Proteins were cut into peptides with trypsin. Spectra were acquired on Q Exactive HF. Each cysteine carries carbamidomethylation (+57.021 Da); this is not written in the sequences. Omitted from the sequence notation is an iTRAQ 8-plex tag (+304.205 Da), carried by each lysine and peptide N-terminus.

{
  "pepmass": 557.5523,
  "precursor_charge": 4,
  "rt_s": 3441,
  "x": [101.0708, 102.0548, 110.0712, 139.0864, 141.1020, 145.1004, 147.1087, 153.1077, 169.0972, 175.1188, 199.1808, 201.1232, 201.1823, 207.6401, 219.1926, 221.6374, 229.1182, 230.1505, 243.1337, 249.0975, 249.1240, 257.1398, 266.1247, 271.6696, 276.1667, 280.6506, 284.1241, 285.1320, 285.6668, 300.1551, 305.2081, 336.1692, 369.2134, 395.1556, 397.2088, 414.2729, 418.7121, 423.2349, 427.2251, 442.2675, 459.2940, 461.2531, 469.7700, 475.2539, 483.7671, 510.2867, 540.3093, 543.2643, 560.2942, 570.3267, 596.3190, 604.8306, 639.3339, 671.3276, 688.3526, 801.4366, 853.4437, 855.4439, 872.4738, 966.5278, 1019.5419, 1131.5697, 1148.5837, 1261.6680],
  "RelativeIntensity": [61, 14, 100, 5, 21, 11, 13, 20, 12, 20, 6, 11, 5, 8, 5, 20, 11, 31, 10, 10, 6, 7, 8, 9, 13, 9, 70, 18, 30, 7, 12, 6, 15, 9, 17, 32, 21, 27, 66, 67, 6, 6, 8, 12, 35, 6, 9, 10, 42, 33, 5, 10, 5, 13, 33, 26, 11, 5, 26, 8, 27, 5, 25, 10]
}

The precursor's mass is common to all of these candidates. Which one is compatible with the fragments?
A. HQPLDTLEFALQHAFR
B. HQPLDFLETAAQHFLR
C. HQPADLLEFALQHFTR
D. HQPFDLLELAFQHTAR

C. The matched b and y ions number 5 for A, 5 for B, 21 for C and 6 for D.

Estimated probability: 99%
Peaks accounted for: Q immonium at 101.0708, E immonium at 102.0548, H immonium at 110.0712, internal-PA-CO at 141.1020, internal-PA at 169.0972, y1 at 175.1188, internal-DL-CO at 201.1232, b1++ at 221.6374, internal-DL at 229.1182, internal-LE at 243.1337, internal-FT at 249.1240, internal-HF-CO at 257.1398, internal-QH at 266.1247, y2 at 276.1667, y4++ at 280.6506, internal-PAD at 284.1241, internal-HF at 285.1320, b2++ at 285.6668, internal-ADL at 300.1551, y5-NH3++ at 336.1692, internal-PADL at 397.2088, a1 at 414.2729, b5-NH3++ at 418.7121, y3 at 423.2349, b5++ at 427.2251, b1 at 442.2675, b6-NH3++ at 475.2539, b6++ at 483.7671, b7++ at 540.3093, y4-NH3 at 543.2643, y4 at 560.2942, b2 at 570.3267, b8-NH3++ at 596.3190, b8++ at 604.8306, internal-PADLLE at 639.3339, y5-NH3 at 671.3276, y5 at 688.3526, y6 at 801.4366, b5 at 853.4437, y7-NH3 at 855.4439, y7 at 872.4738, b6 at 966.5278, y8 at 1019.5419, y9 at 1148.5837, y10 at 1261.6680